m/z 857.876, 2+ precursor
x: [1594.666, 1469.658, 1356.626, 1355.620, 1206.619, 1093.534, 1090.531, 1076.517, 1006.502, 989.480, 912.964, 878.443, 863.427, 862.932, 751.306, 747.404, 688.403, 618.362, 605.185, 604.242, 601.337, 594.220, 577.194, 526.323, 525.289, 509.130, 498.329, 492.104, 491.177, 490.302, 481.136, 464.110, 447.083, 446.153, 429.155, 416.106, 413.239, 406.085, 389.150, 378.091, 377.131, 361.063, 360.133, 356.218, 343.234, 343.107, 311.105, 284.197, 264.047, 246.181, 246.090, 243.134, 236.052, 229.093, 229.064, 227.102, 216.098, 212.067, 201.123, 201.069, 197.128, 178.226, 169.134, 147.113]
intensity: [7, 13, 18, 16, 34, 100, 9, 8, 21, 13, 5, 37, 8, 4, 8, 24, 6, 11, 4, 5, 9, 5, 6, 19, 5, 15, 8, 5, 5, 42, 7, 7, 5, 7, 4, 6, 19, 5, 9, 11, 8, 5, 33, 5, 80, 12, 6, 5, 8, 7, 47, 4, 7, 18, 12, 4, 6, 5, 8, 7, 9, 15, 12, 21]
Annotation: y1 147.113; PV-CO internal 169.134; PV internal 197.128; LS internal 201.123; SQ internal 216.098; b2-NH3 229.064; NN internal 229.093; NC(+45.99)-CO internal 236.052; b2 246.090; y2 246.181; NC(+45.99) internal 264.047; b3-NH3 343.107; y3 343.234; b3 360.133; NC(+45.99)L internal 377.131; NNC(+45.99) internal 378.091; QME internal 389.150; a4 481.136; y4 490.302; NNC(+45.99)L internal 491.177; b4-NH3 492.104; b4 509.130; y5-NH3 601.337; b5-NH3 605.185; y5 618.362; y6 747.404; y7 878.443; y8-NH3 989.480; y8 1006.502; y9-NH3 1076.517; y9 1093.534; y10 1206.619; y11 1355.620; y11 M+1 1356.626; y12 1469.658
Assignment: MNNC(+45.99)LSQMEQFPVK
Match confidence: confident, 99%
Formula: C71H115N19O22S4
Intensity explained: 77%
Backbone bonds with an ion: 12 of 13
Protein: E3 ubiquitin-protein ligase TRIP12 (Trip12, G5E870)
Position in protein: 1255-1268
Species: Mus musculus
Precursor neutral mass: 1713.737 Da
Order taken from the database: M1-N2

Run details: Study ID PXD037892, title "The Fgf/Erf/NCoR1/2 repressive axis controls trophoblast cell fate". In terms of species, the sample is from Mus musculus. Proteolysis was carried out with trypsin. Spectra were acquired by HCD fragmentation.